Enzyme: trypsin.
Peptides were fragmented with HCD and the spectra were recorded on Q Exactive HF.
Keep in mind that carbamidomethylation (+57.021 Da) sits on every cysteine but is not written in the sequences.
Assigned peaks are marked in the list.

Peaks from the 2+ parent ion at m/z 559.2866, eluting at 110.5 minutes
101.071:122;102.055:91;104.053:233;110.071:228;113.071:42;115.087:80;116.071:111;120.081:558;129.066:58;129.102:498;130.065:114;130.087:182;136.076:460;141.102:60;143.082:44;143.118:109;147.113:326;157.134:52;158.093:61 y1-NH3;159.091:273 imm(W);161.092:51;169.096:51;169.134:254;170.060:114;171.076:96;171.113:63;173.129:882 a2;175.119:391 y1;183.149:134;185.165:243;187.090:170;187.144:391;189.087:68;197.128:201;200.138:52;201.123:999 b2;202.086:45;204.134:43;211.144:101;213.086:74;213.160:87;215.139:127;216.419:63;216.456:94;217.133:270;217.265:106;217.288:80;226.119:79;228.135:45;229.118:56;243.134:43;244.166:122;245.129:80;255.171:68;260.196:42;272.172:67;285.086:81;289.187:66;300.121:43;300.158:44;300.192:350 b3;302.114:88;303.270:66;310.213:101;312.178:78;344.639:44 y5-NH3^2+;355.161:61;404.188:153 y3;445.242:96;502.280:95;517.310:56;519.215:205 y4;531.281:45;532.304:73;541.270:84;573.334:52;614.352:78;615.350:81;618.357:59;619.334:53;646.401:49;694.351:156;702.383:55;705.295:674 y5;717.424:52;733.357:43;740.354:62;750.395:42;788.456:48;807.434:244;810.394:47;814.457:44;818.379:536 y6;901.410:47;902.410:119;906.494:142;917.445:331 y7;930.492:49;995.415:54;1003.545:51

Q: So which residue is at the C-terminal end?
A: R, arginine.

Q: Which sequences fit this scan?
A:
- SLVIWDNDR: very high

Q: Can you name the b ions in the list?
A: b2 and b3.

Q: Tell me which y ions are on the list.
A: y1, y3, y4, y5, y6 and y7.

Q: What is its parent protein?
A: Retinoid-binding protein 7 (RBP7, Q96R05), residues 85 to 93.